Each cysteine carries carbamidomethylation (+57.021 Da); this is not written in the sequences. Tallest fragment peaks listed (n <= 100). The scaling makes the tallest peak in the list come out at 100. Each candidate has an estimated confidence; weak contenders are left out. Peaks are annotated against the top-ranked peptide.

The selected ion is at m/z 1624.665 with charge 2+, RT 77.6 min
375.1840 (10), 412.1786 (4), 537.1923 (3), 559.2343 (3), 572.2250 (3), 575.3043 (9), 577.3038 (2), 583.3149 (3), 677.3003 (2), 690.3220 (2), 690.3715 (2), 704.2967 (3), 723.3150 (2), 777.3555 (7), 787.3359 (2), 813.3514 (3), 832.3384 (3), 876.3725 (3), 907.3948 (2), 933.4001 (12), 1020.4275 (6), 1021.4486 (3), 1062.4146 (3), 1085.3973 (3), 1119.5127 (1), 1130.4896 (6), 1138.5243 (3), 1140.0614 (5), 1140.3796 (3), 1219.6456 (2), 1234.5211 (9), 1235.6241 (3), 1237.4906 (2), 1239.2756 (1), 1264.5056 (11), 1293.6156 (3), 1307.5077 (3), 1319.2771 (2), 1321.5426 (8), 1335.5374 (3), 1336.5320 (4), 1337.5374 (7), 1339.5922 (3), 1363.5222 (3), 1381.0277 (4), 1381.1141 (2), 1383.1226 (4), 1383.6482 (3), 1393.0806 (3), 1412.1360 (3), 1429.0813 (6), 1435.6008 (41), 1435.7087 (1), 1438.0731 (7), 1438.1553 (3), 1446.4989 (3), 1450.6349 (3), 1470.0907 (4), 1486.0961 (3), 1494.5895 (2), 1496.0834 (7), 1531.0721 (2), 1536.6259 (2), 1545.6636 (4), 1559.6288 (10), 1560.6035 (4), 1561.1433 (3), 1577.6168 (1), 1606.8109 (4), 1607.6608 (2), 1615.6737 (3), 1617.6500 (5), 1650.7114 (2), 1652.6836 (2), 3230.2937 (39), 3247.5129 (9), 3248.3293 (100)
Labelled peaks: 375.1840 = y3; 575.3043 = y5; 690.3220 = y6; 704.2967 = b5; 777.3555 = y7; 832.3384 = b6; 933.4001 = b7; 1020.4275 = b8; 1234.5211 = y11; 1264.5056 = b10; 1321.5426 = y12; 1335.5374 = b11; 1336.5320 = b11 M+1; 1337.5374 = b11 M+2; 1435.6008 = y13; 1615.6737 = prec-H2O²⁺; 1650.7114 = b14; 3248.3293 = prec
First choice: VYDYYQTSDEAVTDYNSPCAESDSINEL
Match confidence: 99%
Molecular formula: C138H198N32O57S; Calculated monoisotopic mass: 3247.3299 Da; Explained intensity: 51%; Bond coverage: 14 of 27; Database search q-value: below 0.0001; Protein match: Alpha-2-macroglobulin-like (LOC116038854, A0A8C9Y2E2)

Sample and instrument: Protein digestion was performed with trypsin. The data come from timsTOF Pro.